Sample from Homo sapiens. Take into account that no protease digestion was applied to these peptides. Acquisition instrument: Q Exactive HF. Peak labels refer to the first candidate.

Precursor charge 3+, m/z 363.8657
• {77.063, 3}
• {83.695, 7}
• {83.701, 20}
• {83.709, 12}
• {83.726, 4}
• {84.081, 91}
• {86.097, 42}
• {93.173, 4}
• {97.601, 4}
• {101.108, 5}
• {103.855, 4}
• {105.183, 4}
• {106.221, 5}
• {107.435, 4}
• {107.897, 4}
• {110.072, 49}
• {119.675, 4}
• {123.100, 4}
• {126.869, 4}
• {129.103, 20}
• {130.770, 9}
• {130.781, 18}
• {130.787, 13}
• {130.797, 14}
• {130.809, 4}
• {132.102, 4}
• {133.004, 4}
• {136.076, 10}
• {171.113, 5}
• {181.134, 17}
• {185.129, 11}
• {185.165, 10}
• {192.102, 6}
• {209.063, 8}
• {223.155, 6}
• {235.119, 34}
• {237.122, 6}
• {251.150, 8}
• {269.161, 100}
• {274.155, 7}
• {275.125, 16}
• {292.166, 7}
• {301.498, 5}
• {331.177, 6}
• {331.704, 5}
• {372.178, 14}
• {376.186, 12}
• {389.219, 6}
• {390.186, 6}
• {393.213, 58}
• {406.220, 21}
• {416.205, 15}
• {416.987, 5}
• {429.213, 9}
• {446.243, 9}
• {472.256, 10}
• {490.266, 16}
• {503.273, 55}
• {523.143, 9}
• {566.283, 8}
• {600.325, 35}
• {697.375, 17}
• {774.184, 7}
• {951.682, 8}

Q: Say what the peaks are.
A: y1 +I at 132.102 | y2 +H at 269.161 | y3 +H at 406.220 | y4 +P at 503.273 | y5 +P at 600.325 | y6 +P at 697.375 | b2 +KY at 292.166 | b3 +T at 393.213 | b4 +P at 490.266 | y2-H2O at 251.150 | b2-H2O at 274.155 | b3-NH3 at 376.186 | b4-H2O at 472.256 | b4-NH3++ at 237.122 | a1 at 101.108 | internal-PH at 235.119 | internal-HH at 275.125 | internal-PHH at 372.178 | internal-PPPHH at 566.283 | immonium K-NH3 at 84.081 | immonium L/I at 86.097 | immonium H at 110.072 | immonium Y at 136.076

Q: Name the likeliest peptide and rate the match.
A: KYTPPPHHI
Estimated confidence: 0.99
Other candidates: none in contention

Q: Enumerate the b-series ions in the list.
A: b2, b3 and b4.

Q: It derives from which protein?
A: NADH dehydrogenase [ubiquinone] iron-sulfur protein 5 (NDUFS5, O43920), residues 91 to 99.

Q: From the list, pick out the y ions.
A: y1, y2, y3, y4, y5 and y6.